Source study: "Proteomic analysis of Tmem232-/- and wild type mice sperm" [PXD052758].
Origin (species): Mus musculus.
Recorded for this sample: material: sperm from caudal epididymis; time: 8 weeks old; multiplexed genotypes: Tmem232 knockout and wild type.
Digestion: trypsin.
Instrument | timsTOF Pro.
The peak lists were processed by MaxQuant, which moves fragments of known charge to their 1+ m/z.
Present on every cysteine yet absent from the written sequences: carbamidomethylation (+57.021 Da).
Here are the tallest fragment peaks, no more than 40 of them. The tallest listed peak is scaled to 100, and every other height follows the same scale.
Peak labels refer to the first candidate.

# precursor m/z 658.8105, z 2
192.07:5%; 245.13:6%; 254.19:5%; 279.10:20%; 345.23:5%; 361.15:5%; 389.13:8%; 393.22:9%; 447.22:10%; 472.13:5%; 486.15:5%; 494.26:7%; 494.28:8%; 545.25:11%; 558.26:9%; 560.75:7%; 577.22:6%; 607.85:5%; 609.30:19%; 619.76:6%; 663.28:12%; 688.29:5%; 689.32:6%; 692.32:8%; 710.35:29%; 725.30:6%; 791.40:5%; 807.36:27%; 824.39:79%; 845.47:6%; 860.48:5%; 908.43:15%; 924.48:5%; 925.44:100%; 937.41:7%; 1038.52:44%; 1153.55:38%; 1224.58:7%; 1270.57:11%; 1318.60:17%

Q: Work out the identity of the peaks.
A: 279.10 is b2 | 393.22 is y3 | 494.28 is y4 | 609.30 is y5 | 710.35 is y6 | 807.36 is y7-NH3 | 824.39 is y7 | 908.43 is y8-NH3 | 925.44 is y8 | 1038.52 is y9 | 1153.55 is y10

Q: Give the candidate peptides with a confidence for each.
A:
1. YDITNTDTFAR 99%

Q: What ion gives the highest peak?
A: The ion at m/z 925.44 is y8, corresponding to the last 8 residues (TNTDTFAR), charge 1+.

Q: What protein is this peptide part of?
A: Ras-related protein Rab-5C (Rab5c, P35278), residues 101 to 111.